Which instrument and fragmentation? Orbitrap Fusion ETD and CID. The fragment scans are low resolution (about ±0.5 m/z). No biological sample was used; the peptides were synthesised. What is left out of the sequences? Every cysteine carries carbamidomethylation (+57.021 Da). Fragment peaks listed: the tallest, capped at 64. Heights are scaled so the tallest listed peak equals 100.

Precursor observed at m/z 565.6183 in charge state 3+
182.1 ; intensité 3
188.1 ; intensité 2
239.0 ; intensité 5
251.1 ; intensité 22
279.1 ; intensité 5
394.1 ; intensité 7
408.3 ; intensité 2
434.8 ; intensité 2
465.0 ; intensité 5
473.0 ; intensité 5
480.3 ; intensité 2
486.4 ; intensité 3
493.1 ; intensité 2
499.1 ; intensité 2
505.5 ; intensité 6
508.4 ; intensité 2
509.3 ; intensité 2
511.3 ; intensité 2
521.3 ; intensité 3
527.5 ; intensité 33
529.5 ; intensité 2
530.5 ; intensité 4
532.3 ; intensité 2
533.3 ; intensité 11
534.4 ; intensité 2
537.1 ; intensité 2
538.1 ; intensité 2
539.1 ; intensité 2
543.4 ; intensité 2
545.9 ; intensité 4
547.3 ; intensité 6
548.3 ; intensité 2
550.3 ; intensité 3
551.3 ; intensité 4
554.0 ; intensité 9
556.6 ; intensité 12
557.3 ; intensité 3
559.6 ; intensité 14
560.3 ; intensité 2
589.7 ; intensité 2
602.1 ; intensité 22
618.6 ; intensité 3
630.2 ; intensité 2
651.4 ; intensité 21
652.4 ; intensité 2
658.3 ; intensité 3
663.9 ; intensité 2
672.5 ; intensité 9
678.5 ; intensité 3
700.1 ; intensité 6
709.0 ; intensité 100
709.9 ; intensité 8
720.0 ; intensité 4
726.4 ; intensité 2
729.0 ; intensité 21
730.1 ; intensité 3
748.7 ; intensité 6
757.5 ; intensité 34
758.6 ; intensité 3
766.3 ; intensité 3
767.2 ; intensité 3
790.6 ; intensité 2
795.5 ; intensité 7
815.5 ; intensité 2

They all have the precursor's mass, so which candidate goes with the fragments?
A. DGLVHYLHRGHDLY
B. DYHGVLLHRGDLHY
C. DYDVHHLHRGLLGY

DYDVHHLHRGLLGY, listed as C.

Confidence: 0.99
Peaks accounted for: 182.1 [y1]; 239.0 [y2]; 251.1 [a2]; 279.1 [b2]; 394.1 [b3]; 408.3 [y7 2+]; 493.1 [b4]; 509.3 [b8 2+]; 527.5 [y13 3+]; 533.3 [y9 2+]; 559.6 [precursor-H2O 3+]; 602.1 [y10 2+]; 651.4 [y11 2+]; 672.5 [b11 2+]; 678.5 [y6]; 709.0 [y12 2+]; 729.0 [b12 2+]; 757.5 [b13 2+]; 767.2 [b6]; 815.5 [y7]